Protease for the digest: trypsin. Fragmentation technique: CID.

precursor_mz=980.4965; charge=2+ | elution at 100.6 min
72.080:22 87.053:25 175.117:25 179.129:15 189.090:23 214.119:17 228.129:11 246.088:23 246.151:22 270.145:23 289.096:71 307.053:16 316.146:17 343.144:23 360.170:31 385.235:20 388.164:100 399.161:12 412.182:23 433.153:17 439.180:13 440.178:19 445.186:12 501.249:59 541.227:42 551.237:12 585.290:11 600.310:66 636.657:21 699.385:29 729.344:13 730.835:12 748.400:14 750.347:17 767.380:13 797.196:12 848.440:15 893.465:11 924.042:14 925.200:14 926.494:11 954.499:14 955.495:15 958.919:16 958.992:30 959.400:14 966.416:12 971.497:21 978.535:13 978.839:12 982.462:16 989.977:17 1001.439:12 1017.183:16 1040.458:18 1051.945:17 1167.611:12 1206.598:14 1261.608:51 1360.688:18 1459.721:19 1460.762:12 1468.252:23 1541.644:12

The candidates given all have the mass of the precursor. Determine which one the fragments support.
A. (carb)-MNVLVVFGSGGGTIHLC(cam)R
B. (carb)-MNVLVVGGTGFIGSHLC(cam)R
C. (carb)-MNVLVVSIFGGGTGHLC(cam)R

Candidate B.

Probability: 90%
Assignments: 388.164 b3, 289.096 b2, 600.310 b5, 501.249 b4, 1261.608 y12, 360.170 a3, 699.385 b6, 175.117 y1, 72.080 Imm-V, 971.497 b10, 1459.721 y14, 1360.688 y13, 214.119 VGG internal, 729.344 y6, 585.290 y4, 893.465 y17++